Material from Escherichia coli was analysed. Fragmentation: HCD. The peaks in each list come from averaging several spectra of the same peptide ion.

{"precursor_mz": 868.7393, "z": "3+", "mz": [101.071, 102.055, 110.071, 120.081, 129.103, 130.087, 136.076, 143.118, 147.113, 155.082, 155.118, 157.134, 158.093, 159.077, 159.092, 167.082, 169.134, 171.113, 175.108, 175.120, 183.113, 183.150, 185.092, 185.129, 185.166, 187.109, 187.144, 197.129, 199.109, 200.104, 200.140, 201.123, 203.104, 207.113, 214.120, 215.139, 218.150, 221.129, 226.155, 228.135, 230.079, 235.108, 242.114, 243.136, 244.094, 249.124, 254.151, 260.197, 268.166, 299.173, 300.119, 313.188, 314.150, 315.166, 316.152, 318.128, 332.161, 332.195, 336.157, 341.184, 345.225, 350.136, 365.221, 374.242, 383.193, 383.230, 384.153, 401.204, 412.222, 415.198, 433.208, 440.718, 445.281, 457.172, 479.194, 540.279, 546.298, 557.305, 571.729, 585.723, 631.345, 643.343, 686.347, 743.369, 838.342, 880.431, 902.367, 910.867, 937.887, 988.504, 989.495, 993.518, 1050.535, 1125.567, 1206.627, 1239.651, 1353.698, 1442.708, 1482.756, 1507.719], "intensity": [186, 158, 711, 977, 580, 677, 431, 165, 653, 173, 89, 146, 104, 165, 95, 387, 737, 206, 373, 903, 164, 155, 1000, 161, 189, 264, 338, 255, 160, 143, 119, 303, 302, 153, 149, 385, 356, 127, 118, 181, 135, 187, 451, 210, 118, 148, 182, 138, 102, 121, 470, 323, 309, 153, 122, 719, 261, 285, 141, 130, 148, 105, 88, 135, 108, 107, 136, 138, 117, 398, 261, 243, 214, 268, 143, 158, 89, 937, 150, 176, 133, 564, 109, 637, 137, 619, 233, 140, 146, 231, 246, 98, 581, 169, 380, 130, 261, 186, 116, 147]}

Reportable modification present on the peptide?
Yes, report oxidation on M10.

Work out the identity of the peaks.
175.120: y1+ +R, 557.305: y5+, 686.347: y6+ +E, 743.369: y7+ +G, 880.431: y8+ +H, 440.718: y8++, 993.518: y9+ +I, 1050.535: y10+ +G, 1206.627: y12+ +GV, 1353.698: y13+ +F, 185.092: b2+ +PS, 332.161: b3+ +F, 433.208: b4+ +T, 546.298: b5+ +L, 158.093: y1-NH3+, 540.279: y5-NH3+, 167.082: b2-H2O+, 314.150: b3-H2O+, 415.198: b4-H2O+, 214.120: int(GVG), 268.166: int(PGI), 336.157: int(SFT), 383.193: int(PGID), 401.204: int(TLAD), 102.055: immonium E, 110.071: immonium H, 120.081: immonium F

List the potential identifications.
1. PSFTLADNEM(ox)EFGVGIHGEPGIDR, probability 99%

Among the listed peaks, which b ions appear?
b2, b3, b4 and b5.